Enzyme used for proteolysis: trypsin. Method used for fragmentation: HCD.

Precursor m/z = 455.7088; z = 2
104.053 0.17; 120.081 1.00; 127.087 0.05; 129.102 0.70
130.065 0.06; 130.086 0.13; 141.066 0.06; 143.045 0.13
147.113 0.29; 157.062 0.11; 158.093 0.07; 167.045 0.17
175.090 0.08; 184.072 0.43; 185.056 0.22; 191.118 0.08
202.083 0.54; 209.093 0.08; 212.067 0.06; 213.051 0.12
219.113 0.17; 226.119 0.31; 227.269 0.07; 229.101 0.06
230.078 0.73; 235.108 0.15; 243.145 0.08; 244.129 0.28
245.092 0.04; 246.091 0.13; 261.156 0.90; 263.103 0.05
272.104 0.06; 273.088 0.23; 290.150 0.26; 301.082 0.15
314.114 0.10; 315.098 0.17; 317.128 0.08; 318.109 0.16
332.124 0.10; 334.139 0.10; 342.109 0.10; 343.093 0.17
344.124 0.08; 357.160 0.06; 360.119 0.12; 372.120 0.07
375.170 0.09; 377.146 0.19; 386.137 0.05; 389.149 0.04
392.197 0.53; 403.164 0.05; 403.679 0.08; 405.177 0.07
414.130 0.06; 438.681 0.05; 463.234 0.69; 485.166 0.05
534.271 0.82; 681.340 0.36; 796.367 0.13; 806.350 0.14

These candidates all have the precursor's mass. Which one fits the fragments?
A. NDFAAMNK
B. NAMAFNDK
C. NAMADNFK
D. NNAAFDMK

It's A: NDFAAMNK. Matched b and y ion counts: 9 for A, 3 for B, 3 for C and 2 for D.

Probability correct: 0.99
Marked peaks: imm. F 120.08, y2 261.16, y5 534.27, b2 230.08, y1-H2O 129.10, y4 463.23, a2 202.08, y3 392.20, y6 681.34, y1 147.11, y2-NH3 244.13, internal FAA 290.15, b3 377.15, imm. M 104.05, internal FA 219.11, internal DF-CO 235.11, y1-NH3 130.09, y7 796.37, internal MN 246.09, b2-NH3 213.05, b3-NH3 360.12, internal DFA 334.14, y3-NH3 375.17, y2-H2O 243.15, internal FA-CO 191.12, internal AMN 317.13, internal DFAA 405.18, b2-H2O 212.07, internal DF 263.10